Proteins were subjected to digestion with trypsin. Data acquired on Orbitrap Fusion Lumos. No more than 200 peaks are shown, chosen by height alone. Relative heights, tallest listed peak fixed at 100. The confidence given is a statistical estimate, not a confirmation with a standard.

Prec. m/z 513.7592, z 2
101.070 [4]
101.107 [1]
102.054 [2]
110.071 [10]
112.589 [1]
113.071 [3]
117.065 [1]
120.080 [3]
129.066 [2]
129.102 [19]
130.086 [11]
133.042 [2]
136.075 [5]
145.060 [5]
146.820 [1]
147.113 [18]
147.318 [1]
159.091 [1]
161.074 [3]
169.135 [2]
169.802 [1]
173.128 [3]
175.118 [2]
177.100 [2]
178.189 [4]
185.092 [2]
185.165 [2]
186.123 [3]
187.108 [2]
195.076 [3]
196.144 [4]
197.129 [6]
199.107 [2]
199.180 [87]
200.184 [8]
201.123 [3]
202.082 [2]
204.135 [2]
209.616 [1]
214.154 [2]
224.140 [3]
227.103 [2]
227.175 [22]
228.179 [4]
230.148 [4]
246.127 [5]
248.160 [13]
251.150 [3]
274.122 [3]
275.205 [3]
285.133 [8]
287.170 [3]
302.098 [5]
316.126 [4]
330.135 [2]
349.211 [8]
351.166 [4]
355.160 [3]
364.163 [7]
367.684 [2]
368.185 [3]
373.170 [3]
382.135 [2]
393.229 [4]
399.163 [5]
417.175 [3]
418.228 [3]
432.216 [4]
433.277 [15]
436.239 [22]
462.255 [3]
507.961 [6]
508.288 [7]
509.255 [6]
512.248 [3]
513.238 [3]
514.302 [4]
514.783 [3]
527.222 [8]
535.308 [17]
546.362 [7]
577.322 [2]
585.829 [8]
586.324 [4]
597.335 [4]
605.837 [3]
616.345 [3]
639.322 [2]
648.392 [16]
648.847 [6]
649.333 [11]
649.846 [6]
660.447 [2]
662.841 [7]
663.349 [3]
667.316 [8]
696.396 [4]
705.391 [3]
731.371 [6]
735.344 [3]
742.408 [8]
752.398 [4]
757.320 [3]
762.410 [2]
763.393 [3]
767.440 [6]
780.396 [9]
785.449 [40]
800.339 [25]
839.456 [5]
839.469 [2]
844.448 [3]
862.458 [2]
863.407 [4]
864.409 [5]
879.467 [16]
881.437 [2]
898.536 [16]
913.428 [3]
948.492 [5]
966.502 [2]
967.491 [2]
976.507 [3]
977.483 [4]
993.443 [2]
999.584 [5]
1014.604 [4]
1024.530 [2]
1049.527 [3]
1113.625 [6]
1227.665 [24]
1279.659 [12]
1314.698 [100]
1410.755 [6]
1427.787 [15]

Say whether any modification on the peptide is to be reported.
Yes. To report: carbamidomethylation on C3 and carbamidomethylation on C6.

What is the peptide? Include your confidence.
LIC[Carbamidomethyl]IYC[Carbamidomethyl]GK (probable)

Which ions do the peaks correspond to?
199.180 a(2), 800.339 y(6), 227.175 b(2), 129.102 y(1)-H2O, 147.113 y(1), 130.086 y(1)-NH3, 527.222 y(4), 200.184 a(2) M+1, 364.163 y(3), 136.075 imm Y, 228.179 b(2) M+1, 186.123 y(2)-H2O, 913.428 y(7), 133.042 imm C(cam), 187.108 y(2)-NH3, 204.135 y(2), 101.107 imm K